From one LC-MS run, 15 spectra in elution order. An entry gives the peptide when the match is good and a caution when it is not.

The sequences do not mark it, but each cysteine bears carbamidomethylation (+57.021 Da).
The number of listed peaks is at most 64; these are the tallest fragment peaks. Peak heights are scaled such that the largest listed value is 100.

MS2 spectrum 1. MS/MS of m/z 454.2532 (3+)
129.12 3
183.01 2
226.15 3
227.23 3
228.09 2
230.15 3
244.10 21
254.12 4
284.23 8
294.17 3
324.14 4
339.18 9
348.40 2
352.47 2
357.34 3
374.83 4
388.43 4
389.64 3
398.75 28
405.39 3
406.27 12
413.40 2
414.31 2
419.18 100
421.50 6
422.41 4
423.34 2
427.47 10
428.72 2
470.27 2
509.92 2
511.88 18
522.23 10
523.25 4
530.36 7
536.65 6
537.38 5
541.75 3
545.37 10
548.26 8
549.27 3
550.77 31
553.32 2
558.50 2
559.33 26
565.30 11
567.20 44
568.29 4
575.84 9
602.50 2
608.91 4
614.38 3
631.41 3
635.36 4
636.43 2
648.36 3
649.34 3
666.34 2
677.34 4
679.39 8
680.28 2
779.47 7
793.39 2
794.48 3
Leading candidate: E[Dehydrated]VKPETKPPEPK
Match confidence: fairly confident, 85%
Other possibilities: something unlisted [doubtful, 15%]
Peak labels: y2 at 244.10, y5(2+) at 284.23, b3 at 339.18, y7(2+) at 398.75, b4-NH3 at 419.18, y4 at 470.27, y9(2+) at 511.88, b5-NH3 at 548.26, b10-H2O(2+) or b10-NH3(2+) at 550.77, b10(2+) at 559.33, b5 at 565.30, y5 at 567.20, y5 13C at 568.29, y10(2+) at 575.84, b6 at 666.34, b7 at 794.48

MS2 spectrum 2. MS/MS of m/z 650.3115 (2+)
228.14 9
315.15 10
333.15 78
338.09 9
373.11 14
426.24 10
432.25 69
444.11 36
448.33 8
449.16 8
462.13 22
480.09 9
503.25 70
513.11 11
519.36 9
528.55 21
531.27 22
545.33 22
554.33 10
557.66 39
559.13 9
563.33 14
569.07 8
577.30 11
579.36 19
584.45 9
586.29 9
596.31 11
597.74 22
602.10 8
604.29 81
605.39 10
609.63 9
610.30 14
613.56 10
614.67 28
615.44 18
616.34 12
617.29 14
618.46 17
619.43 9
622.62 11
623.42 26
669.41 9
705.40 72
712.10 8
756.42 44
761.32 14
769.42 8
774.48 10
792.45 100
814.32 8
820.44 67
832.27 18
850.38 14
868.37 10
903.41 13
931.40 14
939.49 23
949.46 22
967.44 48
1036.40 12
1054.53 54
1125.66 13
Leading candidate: SSAS[Formyl]FSTTAVSAR
Match confidence: leaning, 70%
Other possibilities: [Formyl]-SSASFSTTAVSAR [doubtful, 10%]; SSASFS[Formyl]TTAVSAR [doubtful, 5%]; something unlisted [doubtful, 15%]
Peak labels (top candidate): b3-H2O or y2-H2O at 228.14, y3-H2O at 315.15, y3 at 333.15, y4 at 432.25, y5 at 503.25, y11(2+) at 563.33, b6-H2O at 577.30, y6-H2O at 586.29, y6 at 604.29, y6 13C at 605.39, y7 at 705.40, y8 at 792.45, b9-H2O at 850.38, b9 at 868.37, y9 at 939.49, b10-H2O at 949.46, b10 at 967.44, y10 at 1054.53

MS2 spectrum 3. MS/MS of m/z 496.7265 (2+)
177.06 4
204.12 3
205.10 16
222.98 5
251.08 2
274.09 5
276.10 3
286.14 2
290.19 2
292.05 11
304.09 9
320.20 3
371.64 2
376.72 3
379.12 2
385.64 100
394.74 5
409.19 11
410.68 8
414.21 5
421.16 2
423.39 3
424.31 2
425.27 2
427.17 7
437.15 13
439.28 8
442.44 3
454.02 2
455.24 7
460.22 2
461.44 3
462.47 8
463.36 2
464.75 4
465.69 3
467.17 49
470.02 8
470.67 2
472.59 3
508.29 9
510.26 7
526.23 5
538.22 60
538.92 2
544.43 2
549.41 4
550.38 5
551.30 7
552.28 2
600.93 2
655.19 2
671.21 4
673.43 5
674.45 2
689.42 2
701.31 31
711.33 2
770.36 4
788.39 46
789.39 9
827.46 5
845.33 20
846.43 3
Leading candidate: FGSYAYT[Formyl]R
Match confidence: fairly confident, 90%
Peak labels: a2 at 177.06, b2 at 205.10, b3-H2O at 274.09, y2-H2O at 286.14, b3 at 292.05, y2 at 304.09, y6-H2O(2+) at 385.64, a4 at 427.17, b4-H2O at 437.15, b4 at 455.24, y3 at 467.17, b5-H2O at 508.29, b5 at 526.23, y4 at 538.22, b6-H2O at 671.21, y5 at 701.31, y6-H2O at 770.36, y6 at 788.39, y6 13C at 789.39, y7 at 845.33, y7 13C at 846.43

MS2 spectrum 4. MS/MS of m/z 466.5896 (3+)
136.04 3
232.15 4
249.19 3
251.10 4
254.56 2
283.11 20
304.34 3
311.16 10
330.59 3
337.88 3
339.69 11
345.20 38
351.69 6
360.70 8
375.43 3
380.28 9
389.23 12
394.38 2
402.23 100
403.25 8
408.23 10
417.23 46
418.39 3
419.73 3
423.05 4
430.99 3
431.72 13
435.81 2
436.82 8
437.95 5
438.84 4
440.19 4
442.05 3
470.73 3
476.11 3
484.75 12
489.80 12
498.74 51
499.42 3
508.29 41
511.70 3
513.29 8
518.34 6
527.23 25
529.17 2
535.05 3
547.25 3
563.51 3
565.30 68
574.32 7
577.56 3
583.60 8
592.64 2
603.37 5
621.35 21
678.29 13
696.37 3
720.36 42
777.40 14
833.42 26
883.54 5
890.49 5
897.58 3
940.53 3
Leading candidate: not identified

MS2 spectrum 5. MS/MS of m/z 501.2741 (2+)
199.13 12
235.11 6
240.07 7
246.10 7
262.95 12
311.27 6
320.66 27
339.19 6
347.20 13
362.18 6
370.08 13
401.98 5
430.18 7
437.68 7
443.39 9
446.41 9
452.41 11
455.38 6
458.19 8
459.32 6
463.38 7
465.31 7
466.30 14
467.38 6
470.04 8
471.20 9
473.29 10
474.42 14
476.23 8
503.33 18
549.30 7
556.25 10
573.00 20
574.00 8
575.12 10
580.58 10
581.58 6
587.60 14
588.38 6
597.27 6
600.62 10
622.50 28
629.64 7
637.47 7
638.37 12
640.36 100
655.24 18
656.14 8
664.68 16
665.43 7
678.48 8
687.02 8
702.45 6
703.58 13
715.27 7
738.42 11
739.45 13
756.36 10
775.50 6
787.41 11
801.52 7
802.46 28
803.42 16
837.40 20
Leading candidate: [Formyl]-SFVHGVTVK
Match confidence: leaning, 70%
Other possibilities: S[Formyl]FVHGVTVK [doubtful, 15%]
Peak labels (top candidate): a2 at 235.11, b2 at 262.95, y6(2+) at 320.66, y3 at 347.20, b3 at 362.18, y4 at 446.41, a4 at 471.20, y5 at 503.33, b5 at 556.25, y6 at 640.36, b6 at 655.24, b6 13C at 656.14, b7-H2O at 738.42, y7 at 739.45, b7 at 756.36, b8-H2O at 837.40

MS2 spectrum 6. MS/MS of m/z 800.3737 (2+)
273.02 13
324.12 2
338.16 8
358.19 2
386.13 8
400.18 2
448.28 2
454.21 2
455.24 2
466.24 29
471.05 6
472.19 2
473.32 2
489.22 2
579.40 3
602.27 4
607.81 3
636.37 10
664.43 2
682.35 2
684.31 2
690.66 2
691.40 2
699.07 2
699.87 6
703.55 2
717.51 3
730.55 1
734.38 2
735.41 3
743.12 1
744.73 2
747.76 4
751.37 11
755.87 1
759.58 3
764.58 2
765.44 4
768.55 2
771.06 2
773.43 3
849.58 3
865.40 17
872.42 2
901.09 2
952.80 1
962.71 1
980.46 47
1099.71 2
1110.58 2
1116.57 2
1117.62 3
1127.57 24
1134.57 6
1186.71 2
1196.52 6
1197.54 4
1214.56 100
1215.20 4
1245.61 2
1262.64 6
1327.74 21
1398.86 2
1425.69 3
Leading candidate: NSAISFDNS[Formyl]GIQYR
Match confidence: fairly confident, 90%
Peak labels: b3 at 273.02, y2 at 338.16, a4 at 358.19, b4 at 386.13, y3 at 466.24, y4 at 579.40, b6-H2O at 602.27, y10(2+) at 607.81, y5 at 636.37, y11(2+) at 664.43, y12(2+) at 699.87, b7 at 735.41, y6 at 751.37, b8 at 849.58, y7 at 865.40, y8 at 980.46, b11-H2O at 1116.57, b11-NH3 at 1117.62, y9 at 1127.57, b11 at 1134.57, y10-H2O at 1196.52, y10 at 1214.56, b12 at 1262.64, y11 at 1327.74, b13 at 1425.69

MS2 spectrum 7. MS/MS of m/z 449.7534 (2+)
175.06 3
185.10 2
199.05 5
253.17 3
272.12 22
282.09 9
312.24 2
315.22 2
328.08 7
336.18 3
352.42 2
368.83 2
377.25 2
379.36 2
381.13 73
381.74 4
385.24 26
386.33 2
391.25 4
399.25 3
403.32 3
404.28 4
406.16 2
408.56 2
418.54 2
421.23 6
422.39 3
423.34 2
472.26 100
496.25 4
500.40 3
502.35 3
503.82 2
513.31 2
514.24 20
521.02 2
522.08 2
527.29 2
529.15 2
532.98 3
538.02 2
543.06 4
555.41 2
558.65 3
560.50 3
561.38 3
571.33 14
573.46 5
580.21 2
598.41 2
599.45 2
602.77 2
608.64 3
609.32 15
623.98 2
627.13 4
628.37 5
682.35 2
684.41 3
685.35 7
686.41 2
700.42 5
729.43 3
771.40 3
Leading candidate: [Formyl]-AVVESLPR
Match confidence: fairly confident, 85%
Other possibilities: something unlisted [doubtful, 15%]
Peak labels: y1 at 175.06, b2 at 199.05, y2 at 272.12, y3 at 385.24, y3 13C at 386.33, y4 at 472.26, b5-H2O at 496.25, b5 at 514.24, b6-H2O at 609.32, y6-H2O at 682.35, y6 at 700.42

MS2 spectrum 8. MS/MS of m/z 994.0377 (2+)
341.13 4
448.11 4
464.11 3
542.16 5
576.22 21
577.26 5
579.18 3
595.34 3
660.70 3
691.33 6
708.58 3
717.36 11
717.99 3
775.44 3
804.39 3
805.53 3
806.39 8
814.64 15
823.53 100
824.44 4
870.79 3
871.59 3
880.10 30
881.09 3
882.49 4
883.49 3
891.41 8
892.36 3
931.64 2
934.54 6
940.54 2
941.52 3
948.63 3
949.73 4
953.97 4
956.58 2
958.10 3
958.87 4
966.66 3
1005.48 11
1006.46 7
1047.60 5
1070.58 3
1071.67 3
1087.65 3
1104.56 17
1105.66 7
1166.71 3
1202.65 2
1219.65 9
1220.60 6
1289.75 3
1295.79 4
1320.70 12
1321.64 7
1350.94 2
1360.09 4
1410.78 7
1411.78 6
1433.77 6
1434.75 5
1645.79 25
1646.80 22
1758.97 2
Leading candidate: VKIPDLTDVNSIDKWSR picked at isotope +1
Match confidence: confident, 99%
Peak labels: b3 at 341.13, y3 at 448.11, y4 at 576.22, y4 13C at 577.26, y5 at 691.33, y12(2+) at 717.36, y6 at 804.39, y14-H2O(2+) at 814.64, y14(2+) at 823.53, y15(2+) at 880.10, b8 at 882.49, b8 13C at 883.49, y7 at 891.41, y7 13C at 892.36, y8 at 1005.48, y8 13C at 1006.46, y9 at 1104.56, y9 13C at 1105.66, y10-NH3 at 1202.65, y10 at 1219.65, y10 13C at 1220.60, b12 at 1295.79, y11 at 1320.70, y11 13C at 1321.64, b13 at 1410.78, b13 13C at 1411.78, y12 at 1433.77, y12 13C at 1434.75, y14 at 1645.79, y14 13C at 1646.80, y15 at 1758.97

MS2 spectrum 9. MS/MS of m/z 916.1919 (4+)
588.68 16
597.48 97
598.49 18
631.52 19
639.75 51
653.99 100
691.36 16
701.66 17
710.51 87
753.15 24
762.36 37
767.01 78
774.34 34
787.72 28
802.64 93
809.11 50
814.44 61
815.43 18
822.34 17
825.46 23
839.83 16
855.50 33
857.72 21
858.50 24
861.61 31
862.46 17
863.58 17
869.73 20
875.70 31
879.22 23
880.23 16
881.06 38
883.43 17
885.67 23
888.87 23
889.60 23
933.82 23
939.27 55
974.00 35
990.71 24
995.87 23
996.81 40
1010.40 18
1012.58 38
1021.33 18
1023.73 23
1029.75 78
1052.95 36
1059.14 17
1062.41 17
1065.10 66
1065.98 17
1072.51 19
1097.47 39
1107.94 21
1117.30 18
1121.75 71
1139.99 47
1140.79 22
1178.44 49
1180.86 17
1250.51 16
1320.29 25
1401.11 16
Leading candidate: SEINRVDAHGNILLAPMDVHNEMNEVAGSVGDTR picked at isotope +1
Match confidence: tentative, 50%
Other possibilities: SEINRVDAHGNILLAPMDVHN[Deamidated]EMNEVAGSVGDTR [doubtful, 20%]; SEINRVDAHGNILLAPMDVHNEMN[Deamidated]EVAGSVGDTR [doubtful, 15%]; something unlisted [doubtful, 15%]
Peak labels (top candidate): b11(2+) at 597.48, b12(2+) at 653.99, y7 at 691.36, b13(2+) or y20(3+) at 710.51, y8 at 762.36, b14(2+) at 767.01, b15(2+) at 802.64, b7 at 814.44, b7 13C at 815.43, y9 at 861.61, y9 13C at 862.46, b18(2+) at 974.00, y10 at 990.71, b19(2+) at 1023.73, y19(2+) at 1029.75, y20(2+) at 1065.10, y21(2+) at 1121.75, y22(2+) at 1178.44, y25(2+) at 1320.29, b25(2+) at 1401.11

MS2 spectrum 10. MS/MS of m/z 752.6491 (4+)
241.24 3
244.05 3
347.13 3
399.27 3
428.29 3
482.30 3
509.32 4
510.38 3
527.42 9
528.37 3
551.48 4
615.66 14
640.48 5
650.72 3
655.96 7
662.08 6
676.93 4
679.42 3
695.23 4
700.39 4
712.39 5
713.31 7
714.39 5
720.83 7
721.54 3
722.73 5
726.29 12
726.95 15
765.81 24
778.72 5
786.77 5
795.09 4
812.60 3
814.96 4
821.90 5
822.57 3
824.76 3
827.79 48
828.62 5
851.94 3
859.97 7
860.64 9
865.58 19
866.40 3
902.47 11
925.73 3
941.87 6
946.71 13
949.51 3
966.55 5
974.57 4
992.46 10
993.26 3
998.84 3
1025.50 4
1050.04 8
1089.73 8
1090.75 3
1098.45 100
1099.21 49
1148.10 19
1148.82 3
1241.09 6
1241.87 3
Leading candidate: VADQLWVPDTYFLN[Deamidated]DKKSFVHGVTVK
Match confidence: tentative, 55%
Other possibilities: VADQLWVPDTYFLNDKKSFVHGVTVK picked at isotope +1 [doubtful, 35%]
Peak labels (top candidate): y3 at 347.13, y4-H2O at 428.29, b5-H2O at 509.32, b5 at 527.42, b5 13C at 528.37, y11(2+) at 615.66, y6 at 640.48, b6 at 713.31, y19-H2O(3+) at 726.95, y20(3+) or b13-H2O(2+) at 765.81, b7 at 812.60, y21(3+) at 827.79, y15(2+) at 860.64, y22(3+) at 865.58, y24(3+) at 946.71, y17(2+) at 992.46, y18(2+) at 1050.04, y19(2+) at 1098.45, y20(2+) at 1148.10, y21(2+) at 1241.09

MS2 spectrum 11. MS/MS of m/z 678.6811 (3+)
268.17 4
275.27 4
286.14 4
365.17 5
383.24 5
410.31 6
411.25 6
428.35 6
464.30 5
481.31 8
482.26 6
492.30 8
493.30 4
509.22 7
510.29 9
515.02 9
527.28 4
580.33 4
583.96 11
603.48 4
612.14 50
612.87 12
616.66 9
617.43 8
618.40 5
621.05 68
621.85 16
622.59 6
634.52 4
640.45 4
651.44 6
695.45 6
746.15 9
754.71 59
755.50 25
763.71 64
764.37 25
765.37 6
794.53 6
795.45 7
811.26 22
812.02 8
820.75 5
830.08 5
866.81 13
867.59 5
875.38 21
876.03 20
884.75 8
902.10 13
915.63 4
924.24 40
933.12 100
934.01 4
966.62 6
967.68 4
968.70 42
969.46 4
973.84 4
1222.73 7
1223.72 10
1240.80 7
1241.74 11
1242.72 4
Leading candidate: VADQLWVPD[Dehydrated]TYFLNDKK
Match confidence: tentative, 55%
Other possibilities: VADQLWVPDT[Dehydrated]YFLNDKK [doubtful, 25%]; something unlisted [doubtful, 20%]
Peak labels (top candidate): b3-H2O at 268.17, y2 at 275.27, b3 at 286.14, y7(2+) at 464.30, b5-H2O at 509.22, b5-NH3 at 510.29, y8(2+) at 515.02, b5 at 527.28, y14(3+) at 583.96, y10(2+) at 612.14, b6-H2O at 695.45, y12(2+) at 754.71, y6 at 764.37, y6 13C at 765.37, b7-NH3 at 795.45, y13(2+) at 811.26, y14(2+) at 875.38, y10 at 1222.73

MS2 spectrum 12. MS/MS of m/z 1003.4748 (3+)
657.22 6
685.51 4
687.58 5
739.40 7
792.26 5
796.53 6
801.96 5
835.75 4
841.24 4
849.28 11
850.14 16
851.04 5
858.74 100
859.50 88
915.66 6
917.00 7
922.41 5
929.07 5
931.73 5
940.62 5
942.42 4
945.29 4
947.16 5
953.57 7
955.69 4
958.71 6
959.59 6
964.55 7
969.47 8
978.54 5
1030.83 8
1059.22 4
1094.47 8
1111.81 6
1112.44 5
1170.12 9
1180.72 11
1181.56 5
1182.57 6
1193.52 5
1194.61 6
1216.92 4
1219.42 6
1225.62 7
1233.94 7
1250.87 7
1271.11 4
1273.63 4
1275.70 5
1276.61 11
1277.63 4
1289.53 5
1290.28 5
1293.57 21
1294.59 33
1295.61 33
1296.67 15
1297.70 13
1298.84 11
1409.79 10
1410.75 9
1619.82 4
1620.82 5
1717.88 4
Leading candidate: N[Deamidated]GELEQDYKNTPPILDSDGTYFLYSK
Match confidence: leaning, 65%
Other possibilities: NGELEQDYKN[Deamidated]TPPILDSDGTYFLYSK [doubtful, 15%]; something unlisted [doubtful, 20%]
Peak labels (top candidate): b15-NH3(2+) or y15-H2O(2+) at 849.28, y15(2+) at 858.74, b17(2+) at 958.71, y8 at 978.54, y19(2+) at 1111.81, y10 at 1180.72, y10 13C at 1181.56, b11-NH3 at 1276.61, b11 at 1293.57, y24-H2O(2+) at 1409.79

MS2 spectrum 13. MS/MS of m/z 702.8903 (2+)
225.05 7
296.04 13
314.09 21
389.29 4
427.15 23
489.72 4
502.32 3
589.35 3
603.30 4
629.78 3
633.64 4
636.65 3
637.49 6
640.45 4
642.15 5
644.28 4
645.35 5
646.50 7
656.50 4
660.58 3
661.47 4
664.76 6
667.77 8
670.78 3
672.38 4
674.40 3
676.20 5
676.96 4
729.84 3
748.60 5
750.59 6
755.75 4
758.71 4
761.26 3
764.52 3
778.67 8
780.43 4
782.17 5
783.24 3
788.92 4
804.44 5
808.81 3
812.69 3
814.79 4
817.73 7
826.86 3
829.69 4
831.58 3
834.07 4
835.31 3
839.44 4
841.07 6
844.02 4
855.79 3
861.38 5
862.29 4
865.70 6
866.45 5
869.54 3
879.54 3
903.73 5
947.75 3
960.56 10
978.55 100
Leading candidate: [Formyl]-LTALPDYTLTLR
Match confidence: doubtful, 35%
Other possibilities: LT[Formyl]ALPDYTLTLR [doubtful, 5%]; something unlisted [tentative, 60%]
Peak labels (top candidate): b2-H2O at 225.05, b3-H2O at 296.04, b3 at 314.09, y3 at 389.29, b4 at 427.15, y4 at 502.32, y5 at 603.30, y8-H2O at 960.56, y8 at 978.55

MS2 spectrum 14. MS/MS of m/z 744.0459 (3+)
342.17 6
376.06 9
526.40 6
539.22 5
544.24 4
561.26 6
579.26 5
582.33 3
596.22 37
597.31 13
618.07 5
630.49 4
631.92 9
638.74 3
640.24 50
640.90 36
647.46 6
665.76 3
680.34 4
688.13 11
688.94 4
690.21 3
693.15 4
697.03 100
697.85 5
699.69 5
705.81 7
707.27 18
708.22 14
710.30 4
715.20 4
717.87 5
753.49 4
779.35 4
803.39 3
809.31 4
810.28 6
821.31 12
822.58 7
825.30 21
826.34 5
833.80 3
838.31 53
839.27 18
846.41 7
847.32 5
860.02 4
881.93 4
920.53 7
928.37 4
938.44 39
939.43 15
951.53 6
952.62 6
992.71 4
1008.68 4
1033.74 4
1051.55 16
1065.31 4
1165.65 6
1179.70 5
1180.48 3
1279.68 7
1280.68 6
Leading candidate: not identified

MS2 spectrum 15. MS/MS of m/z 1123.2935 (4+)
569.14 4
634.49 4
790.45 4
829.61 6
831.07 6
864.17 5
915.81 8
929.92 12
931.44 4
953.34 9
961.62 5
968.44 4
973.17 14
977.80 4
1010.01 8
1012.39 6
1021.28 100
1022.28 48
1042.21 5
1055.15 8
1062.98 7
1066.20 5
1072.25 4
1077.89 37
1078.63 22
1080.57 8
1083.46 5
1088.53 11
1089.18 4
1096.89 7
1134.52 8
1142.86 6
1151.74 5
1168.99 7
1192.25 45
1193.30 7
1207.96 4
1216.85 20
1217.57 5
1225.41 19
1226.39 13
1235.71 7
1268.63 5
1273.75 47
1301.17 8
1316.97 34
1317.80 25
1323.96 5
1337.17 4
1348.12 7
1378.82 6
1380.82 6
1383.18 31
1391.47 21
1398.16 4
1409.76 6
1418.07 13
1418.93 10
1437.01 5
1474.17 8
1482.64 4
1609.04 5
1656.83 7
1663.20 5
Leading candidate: GFDPSSPVLHELTFQAMSYDLLPIEN[Deamidated]DVYKYETSGIGEAR
Match confidence: doubtful, 30%
Other possibilities: GFDPSSPVLHELTFQ[Deamidated]AMSYDLLPIENDVYKYETSGIGEAR [doubtful, 5%]; something unlisted [leaning, 65%]
Peak labels (top candidate): y8 at 790.45, b16(2+) at 864.17, b17(2+) at 929.92, b18(2+) or y17(2+) at 973.17, y19(2+) at 1077.89, y20(2+) at 1134.52, y21(2+) at 1192.25, b22(2+) at 1225.41, y22(2+) or b23(2+) at 1273.75, y23(2+) at 1316.97, b13 at 1380.82, y37(3+) at 1391.47, y25(2+) at 1418.07

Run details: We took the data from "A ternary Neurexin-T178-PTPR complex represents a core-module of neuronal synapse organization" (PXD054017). The study covers Mus musculus and Rattus norvegicus. Brain or neuron membrane fractions solubilized in CL-91, affinity-purified, run briefly on SDS-PAGE, lanes cut in two sections, in-gel trypsin digest; nanoLC C18, acetic acid/acetonitrile gradient, Orbitrap Elite (CID top10) or Q Exactive HF-X (HCD top25), positive mode. Conditions of this sample: material: brain membrane fraction; treatment: affinity purification with anti-GBRA1; method: Orbitrap Elite, CID top10. Proteolysis: trypsin. MS2 resolution: low (0.5 m/z tolerance).